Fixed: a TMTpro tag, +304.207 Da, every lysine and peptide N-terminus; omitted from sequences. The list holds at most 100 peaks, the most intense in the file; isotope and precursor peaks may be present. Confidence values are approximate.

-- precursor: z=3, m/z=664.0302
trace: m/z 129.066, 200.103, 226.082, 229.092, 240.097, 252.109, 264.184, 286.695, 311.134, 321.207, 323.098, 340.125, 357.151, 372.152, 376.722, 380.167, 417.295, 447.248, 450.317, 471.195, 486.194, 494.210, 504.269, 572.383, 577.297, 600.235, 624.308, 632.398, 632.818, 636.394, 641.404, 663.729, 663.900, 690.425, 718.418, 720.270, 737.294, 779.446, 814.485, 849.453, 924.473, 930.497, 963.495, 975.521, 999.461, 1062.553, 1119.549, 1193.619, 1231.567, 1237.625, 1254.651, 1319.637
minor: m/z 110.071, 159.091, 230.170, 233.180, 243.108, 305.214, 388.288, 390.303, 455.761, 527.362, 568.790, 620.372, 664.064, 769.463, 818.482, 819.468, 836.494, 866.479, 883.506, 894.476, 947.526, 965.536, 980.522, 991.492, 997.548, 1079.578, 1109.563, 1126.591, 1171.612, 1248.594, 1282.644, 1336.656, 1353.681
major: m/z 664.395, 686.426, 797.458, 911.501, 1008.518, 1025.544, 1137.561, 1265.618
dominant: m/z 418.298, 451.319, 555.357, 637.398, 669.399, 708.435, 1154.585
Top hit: IHNQNNEQAWK
Reliability: near certain
Formula: C75[13C]14H138N22[15N]4O25; Theoretical neutral mass: 1989.0678 Da; Mass error: +0.5 ppm; Intensity explained: 81%; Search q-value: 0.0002; Protein: Holocytochrome c-type synthase (Hccs, P53702); Observed mass: 1989.069 Da; Order not shown by the fragments: none
Peak assignments: immonium H = 110.071, immonium W = 159.091, internal QA = 200.103, internal NN = 229.092, internal NQ = 243.108, internal HN = 252.109, intact tag = 305.214, internal NQN = 357.151, internal NEQ = 372.152, internal HNQ = 380.167, a1 = 390.303, b1 = 418.298, b5-H2O 2+ = 447.248, y1 = 451.319, internal NQNN = 471.195, internal QNNE = 486.194, internal HNQN = 494.210, b6-H2O 2+ = 504.269, a2 = 527.362, b2 = 555.357, b7-H2O 2+ = 568.790, y2-NH3 = 620.372, b8-H2O 2+ = 632.818, y2 = 637.398, a3 = 641.404, b3 = 669.399, y3-H2O = 690.425, y3 = 708.435, a4 = 769.463, b4-H2O = 779.446, b4 = 797.458, y4-H2O = 818.482, y4-NH3 = 819.468, y4 = 836.494, a5 = 883.506, b5-NH3 = 894.476, b5 = 911.501, y5-H2O = 947.526, y5 = 965.536, a6 = 997.548, b6-NH3 = 1008.518, b6 = 1025.544, y6-NH3 = 1062.553, y6 = 1079.578, a7 = 1126.591, b7-NH3 = 1137.561, b7 = 1154.585, y7 = 1193.619, a8 = 1254.651, b8-NH3 = 1265.618, b8 = 1282.644, b9-NH3 = 1336.656, b9 = 1353.681

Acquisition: Organism of origin: Mus musculus. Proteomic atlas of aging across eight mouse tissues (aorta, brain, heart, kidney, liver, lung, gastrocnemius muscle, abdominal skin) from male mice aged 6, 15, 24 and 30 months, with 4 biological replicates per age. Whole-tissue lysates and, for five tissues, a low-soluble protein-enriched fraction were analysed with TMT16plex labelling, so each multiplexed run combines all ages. Conditions of this sample: strain: C57BL/6J; genotype: wild type; mixed in run: ages 6, 15, 24 and 30 months. The protease here was trypsin. The instrument used was Orbitrap Fusion Lumos.